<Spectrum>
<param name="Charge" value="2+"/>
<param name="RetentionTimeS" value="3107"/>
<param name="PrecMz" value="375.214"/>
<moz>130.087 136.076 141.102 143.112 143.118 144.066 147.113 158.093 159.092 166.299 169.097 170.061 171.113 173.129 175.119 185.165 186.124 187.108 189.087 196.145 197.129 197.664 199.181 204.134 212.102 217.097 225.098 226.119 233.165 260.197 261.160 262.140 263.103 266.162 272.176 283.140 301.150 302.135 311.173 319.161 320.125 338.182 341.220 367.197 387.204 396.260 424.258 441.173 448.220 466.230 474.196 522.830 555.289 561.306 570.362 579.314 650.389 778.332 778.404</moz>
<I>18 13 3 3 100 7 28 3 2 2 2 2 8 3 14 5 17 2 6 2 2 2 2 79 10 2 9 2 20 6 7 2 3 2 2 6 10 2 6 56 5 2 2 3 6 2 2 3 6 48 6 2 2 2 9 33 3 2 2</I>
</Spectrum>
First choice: GIIFDGK 99%
PTMs: none
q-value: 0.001
Protein match: 66 kDa stress protein (KK1_023812, A0A151TK89)
Position in protein: 213-219
Precursor neutral mass: 748.413 Da
Order not shown by the fragments: G1-I2
Annotated peaks:
- 147.113: y1
- 204.134: y2
- 319.161: y3
- 466.230: y4
- 579.314: y5
- 171.113: b2
- 130.087: y1-17
- 186.124: y2-18
- 187.108: y2-17
- 301.150: y3-18
- 302.135: y3-17
- 448.220: y4-18
- 561.306: y5-18
- 143.118: a2
- 233.165: int IF-28
- 261.160: int IF
- 263.103: int FD
- 320.125: int FDG

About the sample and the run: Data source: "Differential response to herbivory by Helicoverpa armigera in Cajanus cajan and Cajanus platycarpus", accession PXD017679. Biological source: Cajanus cajan. Sample details: material: leaf. Protein cleavage by trypsin. Instrument of acquisition: Q Exactive HF.